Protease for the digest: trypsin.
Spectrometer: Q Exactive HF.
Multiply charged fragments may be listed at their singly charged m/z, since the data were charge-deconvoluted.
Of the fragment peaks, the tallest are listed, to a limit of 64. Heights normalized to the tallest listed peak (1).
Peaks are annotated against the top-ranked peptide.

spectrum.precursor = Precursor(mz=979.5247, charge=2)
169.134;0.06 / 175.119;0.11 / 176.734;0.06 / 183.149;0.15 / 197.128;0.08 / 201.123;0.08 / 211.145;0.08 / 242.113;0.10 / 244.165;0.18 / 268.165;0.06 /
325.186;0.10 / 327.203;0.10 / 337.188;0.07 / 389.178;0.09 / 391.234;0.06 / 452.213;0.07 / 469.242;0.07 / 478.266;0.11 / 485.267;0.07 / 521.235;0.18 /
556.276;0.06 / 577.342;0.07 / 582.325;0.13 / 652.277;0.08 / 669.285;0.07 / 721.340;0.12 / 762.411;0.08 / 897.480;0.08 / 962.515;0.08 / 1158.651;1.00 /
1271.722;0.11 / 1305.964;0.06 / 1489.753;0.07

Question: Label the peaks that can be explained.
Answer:
y2 +PK 244.165
y3 +F 391.234
y4 +S 478.266
y5 +V 577.342
y7 +GQ 762.411
y9 +SL 962.515
y11 +PV 1158.651
y12 +I 1271.722
b3 +SGP 242.113
b5 +LN 469.242
b6 +S 556.276
b4-H2O 337.188
b5-NH3 452.213
int PV-CO 169.134
int PL-CO 183.149
int PV 197.128
int SL 201.123
int PL 211.145
int GPL 268.165
int PLN 325.186
int PVSLGQ 582.325

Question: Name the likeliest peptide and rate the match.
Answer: SGPLNSMIPVSLGQVSFPK - 99%